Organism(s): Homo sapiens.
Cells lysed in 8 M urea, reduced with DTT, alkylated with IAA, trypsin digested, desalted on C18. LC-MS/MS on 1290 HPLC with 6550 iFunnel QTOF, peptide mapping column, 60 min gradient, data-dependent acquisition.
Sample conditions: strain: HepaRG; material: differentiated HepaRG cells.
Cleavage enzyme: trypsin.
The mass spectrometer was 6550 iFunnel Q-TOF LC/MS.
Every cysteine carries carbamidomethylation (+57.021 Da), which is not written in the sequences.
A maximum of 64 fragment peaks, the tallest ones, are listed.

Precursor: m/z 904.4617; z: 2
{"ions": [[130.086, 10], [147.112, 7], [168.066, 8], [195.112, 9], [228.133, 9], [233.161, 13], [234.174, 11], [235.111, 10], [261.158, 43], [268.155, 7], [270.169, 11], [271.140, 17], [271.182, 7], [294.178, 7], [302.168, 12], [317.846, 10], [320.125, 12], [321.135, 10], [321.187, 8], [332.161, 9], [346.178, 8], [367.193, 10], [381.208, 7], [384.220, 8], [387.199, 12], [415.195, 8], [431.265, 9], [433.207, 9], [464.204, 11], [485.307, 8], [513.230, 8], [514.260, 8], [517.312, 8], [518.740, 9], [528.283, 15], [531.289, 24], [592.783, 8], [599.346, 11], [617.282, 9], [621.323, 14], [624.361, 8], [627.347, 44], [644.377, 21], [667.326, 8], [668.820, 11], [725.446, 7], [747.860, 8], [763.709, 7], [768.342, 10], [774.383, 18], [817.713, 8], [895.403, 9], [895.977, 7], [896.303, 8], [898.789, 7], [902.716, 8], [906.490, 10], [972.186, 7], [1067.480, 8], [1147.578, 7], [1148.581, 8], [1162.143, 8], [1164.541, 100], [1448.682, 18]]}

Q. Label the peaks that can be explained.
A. y1 at 147.112, y2 at 294.178, y6 at 768.342, y9 at 1067.480, y10 at 1164.541, y13 at 1448.682, y14^2+ at 774.383, b2 at 261.158, b5 at 531.289, b6 at 644.377, y1-NH3 at 130.086, b5-NH3 at 514.260, b6-NH3 at 627.347, a2 at 233.161, internal NL at 228.133, internal VGN at 271.140, internal VGNL at 384.220

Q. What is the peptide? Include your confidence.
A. LFVGNLPADITEDEFK, near certain, 99%
Probably mixed in: MSTLLINQPQYAWLK (2+, m/z 903.48): b3 at 320.125, b4 at 433.207, y4 at 517.312, y9 at 1147.578